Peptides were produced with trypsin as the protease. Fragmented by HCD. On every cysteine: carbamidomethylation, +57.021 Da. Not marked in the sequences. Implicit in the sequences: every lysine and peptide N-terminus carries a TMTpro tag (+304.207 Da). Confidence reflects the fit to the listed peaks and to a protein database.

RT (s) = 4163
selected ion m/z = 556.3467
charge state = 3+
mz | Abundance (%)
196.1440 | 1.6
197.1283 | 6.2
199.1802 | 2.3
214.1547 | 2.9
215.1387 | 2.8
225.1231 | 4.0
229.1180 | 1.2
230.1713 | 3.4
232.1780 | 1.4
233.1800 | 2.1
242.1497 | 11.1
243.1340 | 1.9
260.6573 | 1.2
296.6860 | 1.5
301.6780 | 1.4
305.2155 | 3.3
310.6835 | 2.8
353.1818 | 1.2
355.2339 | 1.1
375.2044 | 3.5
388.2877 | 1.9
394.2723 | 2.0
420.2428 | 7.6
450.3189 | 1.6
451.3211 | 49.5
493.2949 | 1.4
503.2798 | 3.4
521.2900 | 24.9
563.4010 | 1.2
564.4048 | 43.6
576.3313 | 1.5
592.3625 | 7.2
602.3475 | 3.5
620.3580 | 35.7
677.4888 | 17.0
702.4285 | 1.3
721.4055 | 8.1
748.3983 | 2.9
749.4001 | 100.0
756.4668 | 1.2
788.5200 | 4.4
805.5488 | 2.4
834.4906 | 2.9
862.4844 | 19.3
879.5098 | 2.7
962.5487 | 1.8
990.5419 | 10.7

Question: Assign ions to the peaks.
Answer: 451.3211 -> y1 +K; 564.4048 -> y2 +L; 677.4888 -> y3 +L; 805.5488 -> y4 +Q; 420.2428 -> b1 +D; 521.2900 -> b2 +T; 620.3580 -> b3 +V; 749.4001 -> b4 +E; 862.4844 -> b5 +L; 990.5419 -> b6 +Q; 788.5200 -> y4-NH3; 503.2798 -> b2-H2O; 602.3475 -> b3-H2O; 493.2949 -> a2; 592.3625 -> a3; 721.4055 -> a4; 834.4906 -> a5; 962.5487 -> a6; 214.1547 -> internal LQ-CO; 215.1387 -> internal EL-CO; 225.1231 -> internal EL-H2O; 229.1180 -> internal VE; 242.1497 -> internal LQ; 243.1340 -> internal EL; 355.2339 -> internal LQL; 305.2155 -> intact tag

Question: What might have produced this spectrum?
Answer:
1) DTVELQLLK (high, 99%)

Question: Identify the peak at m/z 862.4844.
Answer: For m/z 862.4844, the assignment is b5: the first 5 residues (DTVEL), charge 1+.